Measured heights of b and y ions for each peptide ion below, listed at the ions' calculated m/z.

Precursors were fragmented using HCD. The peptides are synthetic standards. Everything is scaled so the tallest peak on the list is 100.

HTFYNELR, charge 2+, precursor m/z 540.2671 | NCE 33
[
175.1190  22.0 [y1]
239.1139  45.0 [b2]
288.2030  32.0 [y2]
386.1823  2.0 [b3]
417.2456  2.0 [y3]
694.3519  28.0 [y5]
792.3311  7.0 [b6]
841.4203  96.0 [y6]
942.4680  100.0 [y7]
]

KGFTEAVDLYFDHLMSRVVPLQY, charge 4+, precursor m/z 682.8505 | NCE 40
[
182.0812  100.0 [y1]
186.1237  7.0 [b2]
310.1397  6.0 [y2]
333.1921  7.0 [b3]
424.7111  2.0 [b8^2]
434.2398  4.0 [b4]
520.2766  2.0 [y4]
546.2717  2.0 [b14^3]
563.2824  13.0 [b5]
634.3195  27.0 [b6]
666.0048  2.0 [y16^3]
670.9963  68.0 [b17^3]
704.0190  31.0 [b18^3]
733.3879  11.0 [b7]
737.0419  30.0 [b19^3]
762.3619  10.0 [b13^2]
769.3928  11.0 [b20^3]
807.0875  3.0 [b21^3]
818.9039  5.0 [b14^2]
848.4149  34.0 [b8]
961.4989  19.0 [b9]
1005.9907  3.0 [b17^2]
1055.5249  8.0 [b18^2]
1105.0592  9.0 [b19^2]
1124.5623  7.0 [b10]
1386.6576  4.0 [b12]
]

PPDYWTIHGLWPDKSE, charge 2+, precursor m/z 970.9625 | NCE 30
[
148.0604  3.0 [y1]
195.1128  3.0 [b2]
310.1397  21.0 [b3]
363.1874  29.0 [y3]
473.2031  12.0 [b4]
478.2144  11.0 [y4]
534.2509  15.0 [b9^2]
534.7591  12.0 [y9^2]
575.2672  100.0 [y5]
590.7929  12.0 [b10^2]
591.3011  10.0 [y10^2]
659.2824  12.0 [b5]
683.8326  6.0 [b11^2]
732.3589  10.0 [b12^2]
760.3301  8.0 [b6]
761.3464  35.0 [y6]
789.8724  7.0 [b13^2]
816.3963  4.0 [y13^2]
853.9199  10.0 [b14^2]
873.4141  18.0 [b7]
874.4305  18.0 [y7]
897.4359  10.0 [b15^2]
922.4361  15.0 [y15^2]
931.4520  15.0 [y8]
1010.4730  17.0 [b8]
1067.4945  12.0 [b9]
1068.5109  25.0 [y9]
1180.5786  26.0 [b10]
1181.5950  26.0 [y10]
1282.6426  8.0 [y11]
1366.6578  36.0 [b11]
1468.7219  7.0 [y12]
1578.7375  5.0 [b13]
]

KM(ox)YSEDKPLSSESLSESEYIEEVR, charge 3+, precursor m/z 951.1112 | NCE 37
[
175.1190  40.0 [y1]
274.1874  52.0 [y2]
276.1376  11.0 [b2]
403.2299  23.0 [y3]
439.2010  6.0 [b3]
498.2288  3.0 [b8^2]
526.2330  3.0 [b4]
532.2725  31.0 [y4]
554.7708  2.0 [b9^2]
598.2868  2.0 [b10^2]
645.3566  31.0 [y5]
655.2756  5.0 [b5]
749.8401  4.0 [b13^2]
770.3026  18.0 [b6]
808.4199  51.0 [y6]
898.3975  13.0 [b7]
937.4625  26.0 [y7]
1024.4945  76.0 [y8]
1153.5371  39.0 [y9]
1240.5692  100.0 [y10]
1353.6532  21.0 [y11]
1440.6853  33.0 [y12]
1569.7279  6.0 [y13]
1656.7599  9.0 [y14]
1743.7919  10.0 [y15]
1856.8760  2.0 [y16]
1953.9287  5.0 [y17]
]

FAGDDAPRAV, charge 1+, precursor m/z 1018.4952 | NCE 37
[
189.1234  1.0 [y2]
219.1128  10.0 [b2]
276.1343  3.0 [b3]
345.2245  4.0 [y3]
391.1612  6.0 [b4]
442.2773  25.0 [y4]
506.1881  7.0 [b5]
513.3143  100.0 [y5]
577.2253  3.0 [b6]
628.3413  29.0 [y6]
743.3682  1.0 [y7]
800.3897  1.0 [y8]
830.3792  6.0 [b8]
871.4268  2.0 [y9]
]

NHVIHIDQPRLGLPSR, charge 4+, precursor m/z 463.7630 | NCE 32
[
175.1190  13.0 [y1]
180.1055  5.0 [y3^2]
252.1091  27.0 [b2]
262.1510  2.0 [y2]
301.1639  19.0 [b5^2]
351.1775  21.0 [b3]
352.1858  4.0 [b9^3]
357.7059  2.0 [b6^2]
359.2037  18.0 [y3]
404.2195  2.0 [b10^3]
415.2194  7.0 [b7^2]
417.9105  4.0 [y11^3]
448.2773  29.0 [y8^2]
460.9214  1.0 [b12^3]
463.5967  48.0 [y12^3]
464.2616  88.0 [b4]
479.2487  3.0 [b8^2]
498.6160  2.0 [b13^3]
501.2914  10.0 [y13^3]
512.3065  63.0 [y9^2]
529.3093  5.0 [y5]
534.3143  14.0 [y14^3]
569.8200  100.0 [y10^2]
580.0005  8.0 [y15^3]
601.3205  12.0 [b5]
626.3621  59.0 [y11^2]
642.3933  3.0 [y6]
690.8784  1.0 [b12^2]
694.8915  15.0 [y12^2]
747.4204  2.0 [b13^2]
751.4335  5.0 [y13^2]
]